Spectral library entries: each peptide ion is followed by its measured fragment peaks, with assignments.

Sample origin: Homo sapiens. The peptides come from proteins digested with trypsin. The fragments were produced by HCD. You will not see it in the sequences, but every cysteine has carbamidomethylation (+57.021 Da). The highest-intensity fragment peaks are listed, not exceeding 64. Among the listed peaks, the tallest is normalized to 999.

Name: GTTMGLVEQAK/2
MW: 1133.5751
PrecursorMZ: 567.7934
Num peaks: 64
102.055 83 Imm-E
104.053 80 Imm-M
110.071 259
120.081 173
127.087 720
129.102 336 y(1)-H2O
130.050 150
130.086 183 y(1)-NH3
132.081 105
136.076 999
141.102 358
147.076 127
147.113 350 y(1)
157.097 118
159.092 211
169.097 310
175.119 91
187.086 262
193.097 281
201.123 106 y(2)-NH3
205.100 107
207.113 131
218.150 72 y(2)
221.092 88
224.103 79
233.092 89
233.128 210
234.144 148
242.113 254 b(3)-H2O
245.077 77
251.102 102
258.160 477
260.196 307
261.123 192
279.097 92
286.155 167
332.160 140
346.088 74
360.191 85
375.224 80
403.234 79
475.250 147 y(4)
490.249 107
495.256 125
531.771 170
574.318 151 y(5)
590.155 185
605.276 98
632.316 142
678.339 83
679.347 130
687.400 105 y(6)
703.350 274
734.319 167
744.423 512 y(7)
802.419 265
826.410 99
849.345 759
855.374 87
875.464 102 y(8)
913.444 141
965.483 248
970.402 101
1035.422 242
Conf.: firm, 99%

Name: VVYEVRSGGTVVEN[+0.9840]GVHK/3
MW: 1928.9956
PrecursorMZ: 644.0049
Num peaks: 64
101.071 47
110.071 153 Imm-H
129.102 89 y(1)-H2O
130.086 43 y(1)-NH3
136.076 110 Imm-Y
147.113 87 y(1)
156.077 36
157.133 24
171.149 813 a(2)
183.113 28 internal-TV-H2O
199.144 290 b(2)
201.123 90 internal-TV
211.107 42 internal-EV-H2O
216.098 25 internal-GGT
229.118 41 internal-EV
246.181 55
266.161 82 y(2)-H2O
284.171 173 y(2)
293.111 26 internal-YE
339.166 162
357.177 77
362.212 23
392.207 27 y(7)(2+)
440.261 142 y(4)
452.249 55
470.260 33
503.284 28
520.789 54
555.288 69 y(5)
578.295 28
590.314 92 b(5)
666.323 31 y(6)-H2O
670.845 29 y(13)(2+)
684.330 122 y(6)
700.362 24
701.349 52
718.372 118
720.382 138 y(14)(2+)
763.081 22
775.903 34 y(15)-H2O(2+)
783.399 141 y(7)
784.904 154 y(15)(2+)
793.383 69
802.389 71
817.441 148
842.911 24
850.401 50
857.430 147 y(16)-H2O(2+)
866.435 999 y(16)(2+)
867.927 28
882.458 22
915.970 140 y(17)(2+)
930.524 88
949.473 54
1020.529 21
1029.483 21
1048.537 88 b(10)
1058.583 42
1119.605 25
1142.558 22
1147.610 53 b(11)
1292.614 66
1420.709 31
1448.703 101
Conf.: firm, 99%

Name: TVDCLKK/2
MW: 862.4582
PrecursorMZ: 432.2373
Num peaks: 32
101.071 59
128.107 40
129.102 170 y(1)-H2O
130.086 41 y(1)-NH3
133.061 12
147.113 63 y(1)
155.118 38
173.128 999 a(2)
183.113 12 b(2)-H2O
201.123 154 b(2)
242.186 54 internal-LK
246.127 14 internal-CL-CO
257.197 21 y(2)-H2O
274.122 15 internal-CL
275.208 86 y(2)
276.065 114 internal-DC
298.139 85 b(3)-H2O
316.150 18 b(3)
332.178 23 y(5)(2+)
375.133 14 internal-VDC
381.712 50 y(6)(2+)
388.292 35 y(3)
389.149 54 internal-DCL
423.231 21 p-H2O(2+)
517.243 11 internal-DCLK
535.254 21
548.322 107 y(4)
572.339 14
645.338 26 y(5)-H2O
646.322 21 y(5)-NH3
663.349 676 y(5)
762.417 88 y(6)
Conf.: firm, 99%